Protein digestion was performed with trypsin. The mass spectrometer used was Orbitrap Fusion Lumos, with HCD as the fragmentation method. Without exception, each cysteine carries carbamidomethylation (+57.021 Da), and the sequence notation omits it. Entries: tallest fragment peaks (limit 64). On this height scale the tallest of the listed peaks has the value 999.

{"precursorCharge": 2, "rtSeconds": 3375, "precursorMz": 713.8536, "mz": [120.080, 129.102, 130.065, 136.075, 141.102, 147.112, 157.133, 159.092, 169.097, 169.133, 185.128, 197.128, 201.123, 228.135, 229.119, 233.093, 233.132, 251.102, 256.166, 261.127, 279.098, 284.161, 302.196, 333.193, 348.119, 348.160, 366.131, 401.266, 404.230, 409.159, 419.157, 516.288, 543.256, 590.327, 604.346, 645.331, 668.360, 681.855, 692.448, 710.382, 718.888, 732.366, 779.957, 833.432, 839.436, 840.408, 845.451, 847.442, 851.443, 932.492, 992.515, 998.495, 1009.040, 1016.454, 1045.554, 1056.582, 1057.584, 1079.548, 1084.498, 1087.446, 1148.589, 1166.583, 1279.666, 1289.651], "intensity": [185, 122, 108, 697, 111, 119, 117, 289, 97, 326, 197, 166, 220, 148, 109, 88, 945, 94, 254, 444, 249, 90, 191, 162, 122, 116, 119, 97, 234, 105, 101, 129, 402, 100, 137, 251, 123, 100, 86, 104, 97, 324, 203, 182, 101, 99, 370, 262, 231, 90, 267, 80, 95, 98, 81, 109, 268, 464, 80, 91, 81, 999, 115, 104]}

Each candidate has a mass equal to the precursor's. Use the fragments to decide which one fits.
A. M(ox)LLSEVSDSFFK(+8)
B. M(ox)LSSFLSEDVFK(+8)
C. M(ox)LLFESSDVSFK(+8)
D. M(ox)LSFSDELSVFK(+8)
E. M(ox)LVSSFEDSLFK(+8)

B = M(ox)LSSFLSEDVFK(+8). In terms of matched b and y ions, the counts are 4 for A, 12 for B, 4 for C, 9 for D and 4 for E.

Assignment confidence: very strong, 99%
Assignments: 120.080 imm F, 197.128 b2-CH4SO, 233.132 a2, 261.127 b2, 284.161 b3-CH4SO, 302.196 y2, 348.160 b3, 401.266 y3, 516.288 y4, 645.331 y5, 681.855 precursor-CH4SO 2+, 732.366 y6, 845.451 y7, 992.515 y8, 1079.548 y9, 1166.583 y10, 1279.666 y11